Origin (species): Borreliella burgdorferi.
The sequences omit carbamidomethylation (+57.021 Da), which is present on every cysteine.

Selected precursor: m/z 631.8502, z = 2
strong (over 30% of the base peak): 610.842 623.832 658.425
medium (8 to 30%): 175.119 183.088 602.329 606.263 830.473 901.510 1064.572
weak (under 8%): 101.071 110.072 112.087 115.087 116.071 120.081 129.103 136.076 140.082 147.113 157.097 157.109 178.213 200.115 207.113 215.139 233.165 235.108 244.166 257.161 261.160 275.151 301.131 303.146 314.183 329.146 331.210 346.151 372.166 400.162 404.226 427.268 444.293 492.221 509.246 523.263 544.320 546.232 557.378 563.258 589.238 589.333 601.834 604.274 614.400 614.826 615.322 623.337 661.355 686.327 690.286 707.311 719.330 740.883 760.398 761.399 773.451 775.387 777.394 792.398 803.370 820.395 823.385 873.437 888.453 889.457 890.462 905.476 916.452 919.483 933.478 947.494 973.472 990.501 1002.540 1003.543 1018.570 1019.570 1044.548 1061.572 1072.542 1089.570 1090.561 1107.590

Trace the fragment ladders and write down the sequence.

Precursor m/z 631.8502 at 2+ works out to 1261.686 Da neutral mass.

Here is the y series, read from the C-terminus and starting from water plus a proton (19.018):
y1 175.119: +156.101 = R
y(n) 331.210: +156.091 = possibly R, or G + V
y(n) 444.293: +113.083 = L/I
y(n) 557.378: +113.085 = L/I
y(n) 658.425: +101.047 = T
y(n) 773.451: +115.026 = D
y(n) 830.473: +57.022 = G
y(n) 901.510: +71.037 = A
y(n) 1064.572: +163.062 = Y
Between the last y ion and the whole peptide (MH+): 198.12 = a gap consistent with V + V

Partial sequence: [198.12 Da]YAGDTLL[156.091 Da]R. L stands for leucine or isoleucine, which have the same mass.

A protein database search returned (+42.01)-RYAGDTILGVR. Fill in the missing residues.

198.12: (+42.01)-R, 198.112 by calculation
156.091: GV, 156.090 by calculation
Total: 1261.678 Da calculated, 1261.686 Da from the precursor.

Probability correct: 0.90
Peak annotations:
658.425 → y6
175.119 → y1
830.473 → y8
1064.572 → y10
901.510 → y9
314.183 → y3-NH3
444.293 → y4
331.210 → y3
136.076 → immonium Y
427.268 → y4-NH3
773.451 → y7
557.378 → y5
112.087 → immonium R-NH3
257.161 → y2-NH3
623.337 → precursor-NH3^2
157.109 → y1-H2O